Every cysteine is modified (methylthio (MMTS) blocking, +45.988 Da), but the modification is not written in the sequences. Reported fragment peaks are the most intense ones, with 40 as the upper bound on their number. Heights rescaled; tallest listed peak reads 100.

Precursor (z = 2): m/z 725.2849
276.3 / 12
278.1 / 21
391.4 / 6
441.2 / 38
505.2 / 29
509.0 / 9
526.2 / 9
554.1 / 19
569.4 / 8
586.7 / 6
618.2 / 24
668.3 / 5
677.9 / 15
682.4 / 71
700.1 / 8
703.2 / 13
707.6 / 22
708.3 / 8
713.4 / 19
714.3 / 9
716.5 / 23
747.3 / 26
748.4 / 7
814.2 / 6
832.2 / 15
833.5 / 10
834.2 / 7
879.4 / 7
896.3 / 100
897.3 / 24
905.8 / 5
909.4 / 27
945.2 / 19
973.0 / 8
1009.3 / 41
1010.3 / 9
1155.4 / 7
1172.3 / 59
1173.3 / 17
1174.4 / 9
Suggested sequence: CQYLCELNDTR 99%
Molecular formula: C57H92N16O20S4; Mass error: -0.3 ppm; Backbone bonds with an ion: 8 of 10; Protein's organism: Bemisia tabaci; Measured neutral mass: 1448.555 Da; Order not shown by the fragments: C1-Q2, T10-R11
Identified fragments: y2 at 276.3, b2 at 278.1, y3 at 391.4, b3 at 441.2, y4 at 505.2, a4 at 526.2, b4 at 554.1, y9(2+) at 586.7, y5 at 618.2, b5 at 703.2, precursor-H2O(2+) at 716.5, y6 at 747.3, y6+i at 748.4, b6-H2O at 814.2, b6 at 832.2, y7-NH3 at 879.4, y7 at 896.3, y7+i at 897.3, b7 at 945.2, y8 at 1009.3, y8+i at 1010.3, y9-NH3 at 1155.4, y9 at 1172.3, y9+i at 1173.3

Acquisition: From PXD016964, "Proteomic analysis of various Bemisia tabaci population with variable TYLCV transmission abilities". Sample: Bemisia tabaci. Digestion enzyme: trypsin. Analysis was carried out on LTQ Orbitrap Velos. Fragment m/z values are accurate only to about 0.5.